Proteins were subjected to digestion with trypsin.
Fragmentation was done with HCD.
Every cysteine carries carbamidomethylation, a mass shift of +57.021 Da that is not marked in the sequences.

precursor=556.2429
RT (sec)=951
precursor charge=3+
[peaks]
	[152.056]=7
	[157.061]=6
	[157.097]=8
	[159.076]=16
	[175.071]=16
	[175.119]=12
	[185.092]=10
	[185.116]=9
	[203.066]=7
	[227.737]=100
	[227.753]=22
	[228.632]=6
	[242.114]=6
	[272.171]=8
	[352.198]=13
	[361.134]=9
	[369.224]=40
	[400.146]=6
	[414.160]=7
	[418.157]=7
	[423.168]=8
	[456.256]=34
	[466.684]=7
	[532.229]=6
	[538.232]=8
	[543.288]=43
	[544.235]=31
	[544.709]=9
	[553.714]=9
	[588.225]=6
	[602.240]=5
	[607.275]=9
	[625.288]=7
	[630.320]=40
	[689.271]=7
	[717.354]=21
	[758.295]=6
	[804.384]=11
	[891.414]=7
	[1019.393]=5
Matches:
1. ASDSGPSSSSSSSSSPPR 99%
Chemical formula: C63H103N21O32
Calculated monoisotopic mass: 1665.7078 Da
Error: -0.6 ppm
Backbone bonds with an ion: 14 of 17
Observed mass: 1665.707 Da
Interpreted peaks: 157.061 int. SS-18 | 157.097 int. PS-28 | 159.076 b2 | 175.071 int. SS | 175.119 y1 | 185.092 int. PS | 185.116 y3(2+) | 203.066 int. SD | 228.632 y4(2+) | 242.114 int. SGP | 272.171 y2 | 352.198 y3-17 | 361.134 b4 | 369.224 y3 | 400.146 b5-18 | 418.157 b5 | 456.256 y4 | 543.288 y5 | 602.240 b7 | 625.288 y13(2+) | 630.320 y6 | 689.271 b8 | 717.354 y7 | 758.295 b9-18 | 804.384 y8 | 891.414 y9 | 1019.393 b12-18